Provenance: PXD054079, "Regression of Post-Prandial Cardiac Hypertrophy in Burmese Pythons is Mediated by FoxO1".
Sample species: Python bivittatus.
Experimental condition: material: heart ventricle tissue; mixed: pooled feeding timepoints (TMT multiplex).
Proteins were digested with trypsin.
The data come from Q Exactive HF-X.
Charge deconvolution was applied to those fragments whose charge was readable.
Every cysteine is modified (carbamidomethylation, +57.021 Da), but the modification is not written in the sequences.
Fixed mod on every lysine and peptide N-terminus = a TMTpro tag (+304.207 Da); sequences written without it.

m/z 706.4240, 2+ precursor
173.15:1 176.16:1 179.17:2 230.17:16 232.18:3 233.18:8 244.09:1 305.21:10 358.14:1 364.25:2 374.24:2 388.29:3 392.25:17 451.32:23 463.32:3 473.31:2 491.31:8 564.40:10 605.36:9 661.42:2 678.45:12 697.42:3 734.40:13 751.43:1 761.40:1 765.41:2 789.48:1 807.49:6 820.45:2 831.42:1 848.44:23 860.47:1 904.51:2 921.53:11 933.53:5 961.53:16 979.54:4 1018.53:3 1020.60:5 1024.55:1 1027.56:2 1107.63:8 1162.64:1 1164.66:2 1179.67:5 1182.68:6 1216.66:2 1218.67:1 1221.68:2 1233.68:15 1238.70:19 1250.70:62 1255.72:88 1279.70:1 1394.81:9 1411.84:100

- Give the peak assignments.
  - 451.32: y1 +K
- 564.40: y2 +L
- 678.45: y3 +N
- 807.49: y4 +E
- 921.53: y5 +N
- 1020.60: y6 +V
- 392.25: b1 +S
- 491.31: b2 +V
- 605.36: b3 +N
- 734.40: b4 +E
- 848.44: b5 +N
- 961.53: b6 +L
- 661.42: y3-NH3
- 789.48: y4-H2O
- 904.51: y5-NH3
- 473.31: b2-H2O
- 831.42: b5-NH3
- 364.25: a1
- 463.32: a2
- 820.45: a5
- 933.53: a6
- 697.42: precursor-H2O++
- 1411.84: precursor
- 358.14: int NEN
- 305.21: cleaved tag

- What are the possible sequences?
  SVNENLK
Confidence: 0.99

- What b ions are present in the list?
  b1, b2, b3, b4, b5 and b6.

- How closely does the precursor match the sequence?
  That is an error of +0.5 ppm, since the calculated m/z is 706.4237.

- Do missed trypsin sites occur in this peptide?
  None were missed.